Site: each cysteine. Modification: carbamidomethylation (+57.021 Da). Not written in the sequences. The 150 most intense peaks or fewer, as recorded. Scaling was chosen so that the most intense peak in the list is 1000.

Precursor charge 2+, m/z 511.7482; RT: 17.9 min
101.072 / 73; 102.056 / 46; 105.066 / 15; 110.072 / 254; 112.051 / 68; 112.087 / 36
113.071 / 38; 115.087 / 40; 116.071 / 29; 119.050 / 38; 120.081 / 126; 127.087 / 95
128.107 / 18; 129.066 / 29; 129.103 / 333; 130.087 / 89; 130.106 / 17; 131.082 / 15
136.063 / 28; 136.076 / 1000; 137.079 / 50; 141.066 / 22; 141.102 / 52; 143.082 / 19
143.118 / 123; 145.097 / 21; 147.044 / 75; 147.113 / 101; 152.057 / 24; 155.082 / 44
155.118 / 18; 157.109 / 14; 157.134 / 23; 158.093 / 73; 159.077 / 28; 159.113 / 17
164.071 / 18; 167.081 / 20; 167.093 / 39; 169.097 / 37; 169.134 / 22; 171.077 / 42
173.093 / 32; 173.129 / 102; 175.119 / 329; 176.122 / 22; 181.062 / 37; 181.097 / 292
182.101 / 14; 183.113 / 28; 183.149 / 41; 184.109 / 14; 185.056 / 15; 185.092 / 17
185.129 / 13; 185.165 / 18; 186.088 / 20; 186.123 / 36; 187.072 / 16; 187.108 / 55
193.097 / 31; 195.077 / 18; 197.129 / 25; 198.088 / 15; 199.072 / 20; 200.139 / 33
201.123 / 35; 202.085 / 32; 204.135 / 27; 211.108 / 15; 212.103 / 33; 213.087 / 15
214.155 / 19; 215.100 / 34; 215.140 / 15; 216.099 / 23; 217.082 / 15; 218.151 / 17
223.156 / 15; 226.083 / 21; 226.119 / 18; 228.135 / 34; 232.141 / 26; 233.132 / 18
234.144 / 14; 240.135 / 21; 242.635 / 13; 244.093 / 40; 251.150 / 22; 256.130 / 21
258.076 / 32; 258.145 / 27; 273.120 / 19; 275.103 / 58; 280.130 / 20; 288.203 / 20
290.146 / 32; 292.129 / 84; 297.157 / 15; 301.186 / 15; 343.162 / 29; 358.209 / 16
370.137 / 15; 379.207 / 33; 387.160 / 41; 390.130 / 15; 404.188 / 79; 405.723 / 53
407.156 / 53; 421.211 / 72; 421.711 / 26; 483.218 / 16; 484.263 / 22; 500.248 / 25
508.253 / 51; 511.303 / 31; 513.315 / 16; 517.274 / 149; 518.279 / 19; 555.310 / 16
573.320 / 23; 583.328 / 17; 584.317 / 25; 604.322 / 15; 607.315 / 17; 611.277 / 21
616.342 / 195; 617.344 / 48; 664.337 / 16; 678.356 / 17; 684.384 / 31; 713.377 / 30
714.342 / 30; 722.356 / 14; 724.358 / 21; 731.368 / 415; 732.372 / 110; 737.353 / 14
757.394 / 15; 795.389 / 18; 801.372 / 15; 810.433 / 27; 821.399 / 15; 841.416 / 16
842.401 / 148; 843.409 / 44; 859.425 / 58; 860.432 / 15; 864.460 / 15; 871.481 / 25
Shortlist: {"YQDVLNDR": "confident"}
Mass error: -1.0 ppm | Backbone bonds with an ion: 7 of 7 | Residues the ladder does not order: none
Fragment matches: 136.076 = immonium Y; 731.368 = y6; 175.119 = y1; 616.342 = y5; 517.274 = y4; 842.401 = y7-NH3; 732.372 = y6 iso1; 292.129 = b2; 404.188 = y3; 101.072 = immonium Q; 158.093 = y1-NH3; 421.211 = y7-H2O^2; 859.425 = y7; 275.103 = b2-NH3; 407.156 = b3; 137.079 = immonium Y iso1; 617.344 = y5 iso1; 843.409 = y7-NH3 iso1; 387.160 = y3-NH3; 244.093 = int(QD); 112.087 = immonium R-NH3; 228.135 = int(LN); 200.139 = int(LN-CO); 290.146 = y2; 714.342 = y6-NH3; 343.162 = int(QDV); 421.711 = y7-H2O^2 iso1; 500.248 = y4-NH3; 216.099 = int(QD-CO); 176.122 = y1 iso1; 273.120 = y2-NH3; 518.279 = y4 iso1; 841.416 = y7-H2O; 390.130 = b3-NH3; 860.432 = y7 iso1; 157.109 = y1-H2O

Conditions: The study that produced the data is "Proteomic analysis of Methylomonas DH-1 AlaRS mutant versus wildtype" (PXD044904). Taxon: Methylomonas sp. The sample: strain: DH-1; material: cells; medium: nitrate mineral salts medium with 20% methane. Proteolytic enzyme: trypsin. Mass spectrometer: Q Exactive Plus. Fragmentation method: HCD.